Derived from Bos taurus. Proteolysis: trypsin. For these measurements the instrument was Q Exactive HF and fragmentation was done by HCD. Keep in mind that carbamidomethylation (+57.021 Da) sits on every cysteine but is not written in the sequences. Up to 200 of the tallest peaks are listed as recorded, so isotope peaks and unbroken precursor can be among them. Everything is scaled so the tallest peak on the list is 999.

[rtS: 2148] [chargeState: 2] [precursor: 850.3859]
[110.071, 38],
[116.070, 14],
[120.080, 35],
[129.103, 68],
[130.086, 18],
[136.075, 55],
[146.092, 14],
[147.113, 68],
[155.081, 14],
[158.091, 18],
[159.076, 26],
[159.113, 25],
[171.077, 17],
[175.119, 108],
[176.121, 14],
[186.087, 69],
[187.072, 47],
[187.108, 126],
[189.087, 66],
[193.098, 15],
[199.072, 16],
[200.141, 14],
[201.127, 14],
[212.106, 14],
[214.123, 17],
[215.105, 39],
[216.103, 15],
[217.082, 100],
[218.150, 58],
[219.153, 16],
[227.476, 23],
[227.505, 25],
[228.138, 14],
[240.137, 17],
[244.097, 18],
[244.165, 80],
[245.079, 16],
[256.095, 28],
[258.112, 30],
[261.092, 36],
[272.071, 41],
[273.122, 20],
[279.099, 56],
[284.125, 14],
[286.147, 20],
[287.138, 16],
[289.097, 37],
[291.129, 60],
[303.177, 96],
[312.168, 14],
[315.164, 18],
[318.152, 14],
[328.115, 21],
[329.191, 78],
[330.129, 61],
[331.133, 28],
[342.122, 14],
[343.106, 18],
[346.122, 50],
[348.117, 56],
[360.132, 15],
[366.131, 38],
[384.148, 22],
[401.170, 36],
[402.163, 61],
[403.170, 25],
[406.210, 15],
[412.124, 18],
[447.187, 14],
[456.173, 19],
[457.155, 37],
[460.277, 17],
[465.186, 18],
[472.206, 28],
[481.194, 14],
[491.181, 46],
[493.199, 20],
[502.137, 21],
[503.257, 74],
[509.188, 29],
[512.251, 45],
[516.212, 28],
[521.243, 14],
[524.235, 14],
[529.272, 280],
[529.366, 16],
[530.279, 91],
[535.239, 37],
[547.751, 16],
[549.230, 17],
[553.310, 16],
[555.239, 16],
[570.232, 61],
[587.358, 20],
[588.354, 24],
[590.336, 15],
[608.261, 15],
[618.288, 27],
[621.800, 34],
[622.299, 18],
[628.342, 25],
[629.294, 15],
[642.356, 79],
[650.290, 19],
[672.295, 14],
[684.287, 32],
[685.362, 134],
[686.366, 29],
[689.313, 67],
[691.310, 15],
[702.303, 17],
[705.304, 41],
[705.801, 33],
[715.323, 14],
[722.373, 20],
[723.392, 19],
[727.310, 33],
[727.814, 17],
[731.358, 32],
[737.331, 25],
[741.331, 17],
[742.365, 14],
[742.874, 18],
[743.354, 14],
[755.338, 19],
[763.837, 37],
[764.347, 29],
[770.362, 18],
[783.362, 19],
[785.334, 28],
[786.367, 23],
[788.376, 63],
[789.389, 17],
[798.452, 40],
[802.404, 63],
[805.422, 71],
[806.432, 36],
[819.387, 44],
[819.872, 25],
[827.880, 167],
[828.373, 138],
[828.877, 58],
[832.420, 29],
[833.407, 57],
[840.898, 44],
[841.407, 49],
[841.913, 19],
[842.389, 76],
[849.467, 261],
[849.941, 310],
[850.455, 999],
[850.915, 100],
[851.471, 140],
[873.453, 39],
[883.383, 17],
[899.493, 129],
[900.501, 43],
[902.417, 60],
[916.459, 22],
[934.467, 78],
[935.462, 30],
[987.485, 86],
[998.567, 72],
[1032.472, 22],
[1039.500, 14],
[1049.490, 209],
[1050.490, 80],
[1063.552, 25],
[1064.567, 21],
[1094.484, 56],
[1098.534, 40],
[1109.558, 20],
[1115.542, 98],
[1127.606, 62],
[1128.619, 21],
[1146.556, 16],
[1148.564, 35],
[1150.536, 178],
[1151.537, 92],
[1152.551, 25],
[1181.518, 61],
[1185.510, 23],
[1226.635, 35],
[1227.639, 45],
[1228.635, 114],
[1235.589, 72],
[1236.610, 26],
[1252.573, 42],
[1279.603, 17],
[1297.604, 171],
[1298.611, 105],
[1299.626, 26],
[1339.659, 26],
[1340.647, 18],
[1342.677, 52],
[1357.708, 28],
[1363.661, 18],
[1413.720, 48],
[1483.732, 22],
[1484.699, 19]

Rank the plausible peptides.
- YDSVSVFNGPVSDDAK 0.90

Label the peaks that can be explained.
120.08 imm. F, 129.10 y1-H2O, 130.09 y1-NH3, 136.08 imm. Y, 147.11 y1, 200.14 y2-H2O, 201.13 y2-NH3, 218.15 y2, 219.15 y2+i, 261.09 b2-H2O, 279.10 b2, 315.16 y3-H2O, 348.12 b3-H2O, 366.13 b3, 447.19 b4-H2O, 535.24 y5, 618.29 y12^2, 731.36 y7, 770.36 y8-H2O, 788.38 y8, 902.42 y9, 1032.47 y10-NH3, 1049.49 y10, 1050.49 y10+i, 1148.56 y11, 1235.59 y12, 1252.57 b12
Likely also present: DTGQFTDEYLPEQR/2 at m/z 849.88, with 175.12 y1, 217.08 b2, 303.18 y2, 402.16 b4, 529.27 y4, 549.23 b5, 642.36 y5, 805.42 y6, 934.47 y7, 1150.54 y9, 1297.60 y10